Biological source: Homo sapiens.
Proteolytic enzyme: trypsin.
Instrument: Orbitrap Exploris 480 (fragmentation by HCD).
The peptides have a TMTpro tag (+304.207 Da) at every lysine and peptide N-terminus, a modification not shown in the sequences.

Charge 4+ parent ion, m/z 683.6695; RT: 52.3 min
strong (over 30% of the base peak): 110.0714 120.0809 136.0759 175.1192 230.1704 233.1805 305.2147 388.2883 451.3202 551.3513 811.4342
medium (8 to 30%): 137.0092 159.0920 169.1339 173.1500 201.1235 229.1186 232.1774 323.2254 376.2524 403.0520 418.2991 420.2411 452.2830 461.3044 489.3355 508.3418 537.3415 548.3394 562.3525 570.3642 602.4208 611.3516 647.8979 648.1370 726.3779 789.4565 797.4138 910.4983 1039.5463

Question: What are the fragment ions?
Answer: 451.3202 [y1+ +K]; 508.3418 [y2+ +G]; 611.3516 [y3+ +C]; 726.3779 [y4+ +D]; 797.4138 [y5+ +A]; 910.4983 [y6+ +I]; 420.2411 [b1+ +D]; 537.3415 [b6+++]; 570.3642 [b7+++ +V]; 305.2147 [whole tag]

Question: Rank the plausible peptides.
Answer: DKPLKDVIIADCGK (confidence 99%)

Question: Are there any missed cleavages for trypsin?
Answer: Yes; the enzyme missed 1, after K5.

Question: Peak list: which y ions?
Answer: y1, y2, y3, y4, y5 and y6.

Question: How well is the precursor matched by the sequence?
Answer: m/z (calc) = 683.6688; error = +1.1 ppm.

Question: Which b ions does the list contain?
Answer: b1, b6 and b7.